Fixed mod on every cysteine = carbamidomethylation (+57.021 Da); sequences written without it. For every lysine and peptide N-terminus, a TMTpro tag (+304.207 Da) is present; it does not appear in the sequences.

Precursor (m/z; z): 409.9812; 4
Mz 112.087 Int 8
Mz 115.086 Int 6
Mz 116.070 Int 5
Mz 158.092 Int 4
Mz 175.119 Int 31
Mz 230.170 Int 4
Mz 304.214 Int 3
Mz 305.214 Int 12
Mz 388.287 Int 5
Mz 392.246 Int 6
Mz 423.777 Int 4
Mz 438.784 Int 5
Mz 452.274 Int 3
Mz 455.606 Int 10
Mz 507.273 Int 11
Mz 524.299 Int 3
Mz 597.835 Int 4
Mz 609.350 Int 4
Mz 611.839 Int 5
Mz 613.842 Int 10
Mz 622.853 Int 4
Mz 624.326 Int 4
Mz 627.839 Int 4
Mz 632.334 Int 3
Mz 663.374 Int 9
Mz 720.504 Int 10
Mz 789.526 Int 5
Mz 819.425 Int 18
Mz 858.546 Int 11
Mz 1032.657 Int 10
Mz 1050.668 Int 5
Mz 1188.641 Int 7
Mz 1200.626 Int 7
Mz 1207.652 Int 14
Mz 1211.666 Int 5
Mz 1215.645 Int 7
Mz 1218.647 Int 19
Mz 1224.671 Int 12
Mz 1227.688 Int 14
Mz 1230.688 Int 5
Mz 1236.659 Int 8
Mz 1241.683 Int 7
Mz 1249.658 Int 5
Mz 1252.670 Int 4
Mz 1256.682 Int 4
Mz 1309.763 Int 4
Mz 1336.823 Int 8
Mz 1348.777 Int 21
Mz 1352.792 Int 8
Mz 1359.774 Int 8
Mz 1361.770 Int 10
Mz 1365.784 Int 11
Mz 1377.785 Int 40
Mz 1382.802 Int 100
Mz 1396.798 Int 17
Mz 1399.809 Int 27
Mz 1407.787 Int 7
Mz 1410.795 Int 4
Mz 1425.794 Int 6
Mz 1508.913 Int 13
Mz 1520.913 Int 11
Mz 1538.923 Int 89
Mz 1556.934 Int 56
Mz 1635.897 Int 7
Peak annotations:
  175.12 y1
  819.43 b5-H3PO4
  305.21 cleaved tag
  507.27 b2
  1032.66 y6-H3PO4
  720.50 y3
  663.37 b3
  112.09 imm R-NH3
  392.25 b1
  438.78 y5-H3PO4^2
  789.53 y4-H3PO4
  158.09 y1-NH3
  304.21 y2^2
Leading candidate: SDRSS[Phospho]LKR (likely) or SDRS[Phospho]SLKR (long shot)
Organism: Rattus norvegicus

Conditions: Organism of origin: Rattus norvegicus. The sample: material: hippocampus; time: aged (70 weeks old at start); extract: phosphopeptide enrichment; tmt mix: ethanol gavage and water gavage rats; fraction: 11. The peptides result from digestion with trypsin. Tandem mass spectra were obtained on Q Exactive HF.